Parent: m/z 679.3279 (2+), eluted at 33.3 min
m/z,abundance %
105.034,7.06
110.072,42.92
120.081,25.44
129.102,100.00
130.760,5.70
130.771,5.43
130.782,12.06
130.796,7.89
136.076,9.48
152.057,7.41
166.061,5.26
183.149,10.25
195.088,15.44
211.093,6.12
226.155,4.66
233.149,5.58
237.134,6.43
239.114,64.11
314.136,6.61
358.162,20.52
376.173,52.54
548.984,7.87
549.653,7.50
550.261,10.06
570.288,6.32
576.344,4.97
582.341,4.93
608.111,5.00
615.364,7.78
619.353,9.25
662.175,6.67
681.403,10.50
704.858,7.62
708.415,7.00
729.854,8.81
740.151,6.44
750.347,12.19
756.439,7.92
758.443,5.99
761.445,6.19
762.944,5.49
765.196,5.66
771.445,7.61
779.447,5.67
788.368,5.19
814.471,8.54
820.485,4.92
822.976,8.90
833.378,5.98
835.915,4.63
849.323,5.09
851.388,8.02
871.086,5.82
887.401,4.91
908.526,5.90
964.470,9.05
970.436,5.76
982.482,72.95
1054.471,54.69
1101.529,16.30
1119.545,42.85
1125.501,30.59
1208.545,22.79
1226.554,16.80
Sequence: THHPISDHEATL [50%] or THHPLSDHEATL [50%]
Measured neutral mass: 1356.641 Da
Labelled peaks (best match): 233.149 = y2 | 570.288 = y5 | 982.482 = y9 | 1119.545 = y10 | 239.114 = b2 | 376.173 = b3 | 788.368 = b7 | 1054.471 = b9 | 1125.501 = b10 | 1226.554 = b11 | 964.470 = y9-H2O | 1101.529 = y10-H2O | 358.162 = b3-H2O | 1208.545 = b11-H2O | 550.261 = PISDH internal | 110.072 = immonium H

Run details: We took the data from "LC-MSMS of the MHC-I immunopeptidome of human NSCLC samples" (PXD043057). Origin (species): Homo sapiens. Conditions of this sample: material: lung tumor tissue; clinical group: non-small cell lung carcinoma; extract: MHC class I immunoprecipitation (W6/32), eluted peptides. Digestion enzyme: none used. Acquired on orbitrap.